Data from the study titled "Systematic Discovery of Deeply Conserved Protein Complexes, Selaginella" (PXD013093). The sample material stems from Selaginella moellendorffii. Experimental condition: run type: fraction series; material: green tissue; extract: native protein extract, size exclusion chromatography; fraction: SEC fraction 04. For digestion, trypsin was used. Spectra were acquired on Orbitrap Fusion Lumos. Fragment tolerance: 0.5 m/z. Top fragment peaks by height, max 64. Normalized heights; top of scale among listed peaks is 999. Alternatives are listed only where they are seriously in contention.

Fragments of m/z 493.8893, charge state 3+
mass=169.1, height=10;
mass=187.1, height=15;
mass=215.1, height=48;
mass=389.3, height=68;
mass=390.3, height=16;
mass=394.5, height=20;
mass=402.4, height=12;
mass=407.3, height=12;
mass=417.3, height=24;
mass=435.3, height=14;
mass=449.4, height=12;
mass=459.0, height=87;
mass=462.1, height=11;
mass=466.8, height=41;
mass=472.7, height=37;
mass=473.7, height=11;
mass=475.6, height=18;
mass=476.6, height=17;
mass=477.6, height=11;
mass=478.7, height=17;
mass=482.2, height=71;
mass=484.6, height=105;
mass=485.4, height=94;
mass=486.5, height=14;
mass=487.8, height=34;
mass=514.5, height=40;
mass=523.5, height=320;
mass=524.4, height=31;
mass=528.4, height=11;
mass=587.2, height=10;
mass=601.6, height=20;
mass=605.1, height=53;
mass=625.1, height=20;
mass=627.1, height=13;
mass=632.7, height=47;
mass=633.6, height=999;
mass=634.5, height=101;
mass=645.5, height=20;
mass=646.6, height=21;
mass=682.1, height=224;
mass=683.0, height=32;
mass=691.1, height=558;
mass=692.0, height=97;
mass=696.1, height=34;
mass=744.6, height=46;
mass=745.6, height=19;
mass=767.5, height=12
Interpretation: VDGYEEM[Oxidation]LTHNR 99%
Modifications: oxidation on M7
Calculated mass: 1478.6460 Da
Mass error: +0.1 ppm
Share of listed intensity explained: 65%
Backbone bonds with an ion: 5 of 11
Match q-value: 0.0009
From protein: NADH dehydrogenase [ubiquinone] iron-sulfur protein 2 (nad7, F2YI96)
Position in protein: 189-200
Order not fixed by the main ion series: E6-R12
Annotation: 215.1 b2; 459.0 y7++; 523.5 y8++; 605.1 y9++; 633.6 y10++; 682.1 y11-H2O++ or y11-NH3++; 691.1 y11++